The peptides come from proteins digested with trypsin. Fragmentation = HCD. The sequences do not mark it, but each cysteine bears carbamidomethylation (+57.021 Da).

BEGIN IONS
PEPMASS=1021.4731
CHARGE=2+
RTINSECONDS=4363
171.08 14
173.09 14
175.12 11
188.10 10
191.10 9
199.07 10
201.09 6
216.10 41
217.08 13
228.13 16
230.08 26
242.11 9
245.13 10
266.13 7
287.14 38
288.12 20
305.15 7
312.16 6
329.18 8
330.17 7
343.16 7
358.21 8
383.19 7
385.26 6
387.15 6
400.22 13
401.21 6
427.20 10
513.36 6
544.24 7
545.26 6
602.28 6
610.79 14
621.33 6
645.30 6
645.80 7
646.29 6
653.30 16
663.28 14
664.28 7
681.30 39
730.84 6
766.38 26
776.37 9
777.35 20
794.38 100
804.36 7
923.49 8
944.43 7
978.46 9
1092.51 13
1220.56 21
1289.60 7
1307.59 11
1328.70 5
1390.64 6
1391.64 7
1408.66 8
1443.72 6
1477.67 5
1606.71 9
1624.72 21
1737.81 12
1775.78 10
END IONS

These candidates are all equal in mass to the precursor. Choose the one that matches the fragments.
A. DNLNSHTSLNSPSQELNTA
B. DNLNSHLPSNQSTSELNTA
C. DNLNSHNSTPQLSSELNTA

(B)
Match counts for b and y ions: 8 for A, 15 for B and 9 for C.

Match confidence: secure, 99%
Interpreted peaks: b(7) = 794.38; internal QS = 216.10; b(6) = 681.30; y(3)-H2O = 287.14; b(2) = 230.08; a(7) = 766.38; b(11) = 1220.56; b(15) = 1624.72; b(7)-NH3 = 777.35; y(3)-NH3 = 288.12; a(6) = 653.30; internal NL = 228.13; b(6)-H2O = 663.28; y(2)-H2O = 173.09; b(11)++ = 610.79; b(10) = 1092.51; internal SE = 217.08; y(4)-H2O = 400.22; b(16) = 1737.81; b(12) = 1307.59; internal QS-CO = 188.10; internal PSNQ = 427.20; internal SE-H2O = 199.07; y(2) = 191.10; b(7)-H2O = 776.37; b(15)-H2O = 1606.71; b(9) = 978.46; internal LNT = 329.18; b(13) = 1408.66; y(3) = 305.15; b(12)-H2O = 1289.60; b(12)-H2O++ isotope = 645.80; b(5) = 544.24; b(13)-H2O isotope = 1391.64; b(3) = 343.16; b(12)-H2O++ = 645.30; y(4)-NH3 = 401.21; b(11)-NH3++ = 602.28; b(13)-H2O = 1390.64; b(14)-H2O = 1477.67